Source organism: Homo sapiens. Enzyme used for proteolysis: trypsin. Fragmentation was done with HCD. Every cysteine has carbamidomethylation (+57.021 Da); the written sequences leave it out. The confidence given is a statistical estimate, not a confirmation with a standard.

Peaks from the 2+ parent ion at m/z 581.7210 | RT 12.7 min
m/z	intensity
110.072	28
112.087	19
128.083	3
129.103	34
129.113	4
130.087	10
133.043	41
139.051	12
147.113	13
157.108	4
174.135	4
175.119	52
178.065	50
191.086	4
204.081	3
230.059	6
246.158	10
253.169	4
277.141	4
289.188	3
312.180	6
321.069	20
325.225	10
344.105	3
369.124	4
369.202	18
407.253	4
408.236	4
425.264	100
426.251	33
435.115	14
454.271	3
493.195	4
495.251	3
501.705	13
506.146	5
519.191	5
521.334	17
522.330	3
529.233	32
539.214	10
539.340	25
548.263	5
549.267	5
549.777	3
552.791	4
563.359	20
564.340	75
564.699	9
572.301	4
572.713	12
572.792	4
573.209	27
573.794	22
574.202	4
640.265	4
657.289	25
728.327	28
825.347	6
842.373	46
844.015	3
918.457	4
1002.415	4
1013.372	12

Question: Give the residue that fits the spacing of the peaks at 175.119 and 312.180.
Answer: The match is histidine (H): gap 137.061, residue mass 137.059.

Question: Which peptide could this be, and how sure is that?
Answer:
* CCNAQCGHR	99%

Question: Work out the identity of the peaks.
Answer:
Imm-H: 110.072
Imm-R-NH3: 112.087
Imm-R: 129.113
a1: 133.043
y1-H2O: 157.108
y1: 175.119
y2: 312.180
b2: 321.069
y3: 369.202
b3: 435.115
y8-NH3 2+: 493.195
y8 2+: 501.705
b4: 506.146
y4: 529.233
prec-H2O 2+: 572.713
prec-NH3 2+: 573.209
y5-NH3: 640.265
y5: 657.289
y6: 728.327
y7-NH3: 825.347
y7: 842.373
y8: 1002.415

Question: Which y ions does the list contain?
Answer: y1, y2, y3, y4, y5, y6, y7 and y8.

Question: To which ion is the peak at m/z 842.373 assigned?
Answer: It is y7 at m/z 842.373: the last 7 residues (NAQCGHR), charge 1+.

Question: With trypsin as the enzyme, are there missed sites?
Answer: None present.

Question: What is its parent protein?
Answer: DNA-directed RNA polymerase III subunit RPC10 (POLR3K, Q9Y2Y1), residues 97 to 105.